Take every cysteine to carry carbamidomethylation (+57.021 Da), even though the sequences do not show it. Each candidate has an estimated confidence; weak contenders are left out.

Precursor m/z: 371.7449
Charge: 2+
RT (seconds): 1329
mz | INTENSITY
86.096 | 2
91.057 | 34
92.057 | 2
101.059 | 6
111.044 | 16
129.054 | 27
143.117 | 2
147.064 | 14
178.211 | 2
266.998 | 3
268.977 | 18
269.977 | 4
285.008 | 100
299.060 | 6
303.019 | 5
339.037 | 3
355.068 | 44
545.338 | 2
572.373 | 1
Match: VAGILAAK
Estimated confidence: 0.60
Peak assignments:
86.096 → Imm-L/I
143.117 → a2
572.373 → y6

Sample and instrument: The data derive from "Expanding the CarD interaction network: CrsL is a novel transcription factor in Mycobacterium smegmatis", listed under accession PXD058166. Sample species: Mycolicibacterium smegmatis. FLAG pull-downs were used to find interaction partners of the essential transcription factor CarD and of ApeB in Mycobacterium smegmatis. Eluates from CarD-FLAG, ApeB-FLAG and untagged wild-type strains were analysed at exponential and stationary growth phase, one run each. Anti-FLAG M2 resin immunoprecipitation from lysates, elution with 3x FLAG peptide, tryptic digestion; nanoLC on Acclaim PepMap100 50 cm column coupled to Orbitrap Fusion Lumos, label-free. Sample conditions: material: cells; genotype: ApeB-FLAG; treatment: anhydrotetracycline induction; dose: 10 ng/mL anhydrotetracycline; time: stationary phase (24 h); medium: Middlebrook 7H9 with 0.2% glycerol and 0.05% Tween 80; extract: anti-FLAG immunoprecipitation eluate. Digestion was done with trypsin. Data were collected with HCD fragmentation on Orbitrap Fusion Lumos.